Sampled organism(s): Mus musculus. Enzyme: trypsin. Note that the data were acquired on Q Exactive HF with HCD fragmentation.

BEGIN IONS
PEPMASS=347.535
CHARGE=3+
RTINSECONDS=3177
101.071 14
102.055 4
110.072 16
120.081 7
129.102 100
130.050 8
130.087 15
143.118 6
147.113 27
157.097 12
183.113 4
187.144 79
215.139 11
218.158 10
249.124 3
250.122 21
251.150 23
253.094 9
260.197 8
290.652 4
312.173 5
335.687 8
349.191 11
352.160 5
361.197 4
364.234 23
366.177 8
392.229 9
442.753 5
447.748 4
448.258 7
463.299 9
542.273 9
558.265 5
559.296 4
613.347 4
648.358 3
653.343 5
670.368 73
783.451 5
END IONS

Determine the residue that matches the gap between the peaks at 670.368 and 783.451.
Taking the difference yields 113.083, in agreement with leucine or isoleucine (L/I), residue mass 113.084.

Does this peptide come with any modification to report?
Negative.

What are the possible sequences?
GVTLGFRYK (confidence 99%)

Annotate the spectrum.
129.102 a(2), 187.144 internal TL-CO, 670.368 y(5), 147.113 y(1), 130.087 y(1)-NH3, 157.097 b(2), 215.139 internal TL, 392.229 y(6)++, 335.687 y(5)++, 120.081 F immonium, 783.451 y(6), 442.753 y(7)++, 653.343 y(5)-NH3, 613.347 y(4), 447.748 b(8)++, 361.197 internal GFR

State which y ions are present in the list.
y1, y4, y5, y6 and y7.

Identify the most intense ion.
The m/z 129.102 peak is a(2), meaning the first 2 residues (GV), charge 1+, minus CO.